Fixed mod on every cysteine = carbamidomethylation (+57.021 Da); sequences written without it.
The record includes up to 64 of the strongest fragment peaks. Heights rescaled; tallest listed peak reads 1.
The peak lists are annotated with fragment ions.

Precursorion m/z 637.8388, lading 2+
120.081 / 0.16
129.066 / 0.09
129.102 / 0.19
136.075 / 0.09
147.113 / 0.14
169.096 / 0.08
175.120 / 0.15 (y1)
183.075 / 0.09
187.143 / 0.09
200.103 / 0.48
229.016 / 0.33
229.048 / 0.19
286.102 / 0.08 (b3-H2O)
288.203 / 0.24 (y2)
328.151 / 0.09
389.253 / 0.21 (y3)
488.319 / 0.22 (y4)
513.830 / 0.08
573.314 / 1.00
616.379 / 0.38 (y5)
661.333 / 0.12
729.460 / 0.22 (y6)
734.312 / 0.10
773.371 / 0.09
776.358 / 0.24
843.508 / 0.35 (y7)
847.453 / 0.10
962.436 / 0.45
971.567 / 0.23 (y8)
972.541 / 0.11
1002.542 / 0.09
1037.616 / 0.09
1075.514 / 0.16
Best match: SSEQNLQVTLR (secure)
Molecular formula: C52H91N17O20
Monoisotopic mass: 1273.6626 Da
Matched intensity: 31%
Protein's organism: Homo sapiens
Order taken from the database: S1-E3

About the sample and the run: Organism of origin: Homo sapiens. 1% sarkosyl extraction of frontal cortex, 100,000g pellet, trypsin or Lys-N digestion, stable isotope labelled standards, label-free LC-MS/MS on Orbitrap. The sample: material: frontal cortex; clinical group: Alzheimer's disease. Protease for the digest: trypsin. Recorded with HCD fragmentation (instrument: Orbitrap Eclipse).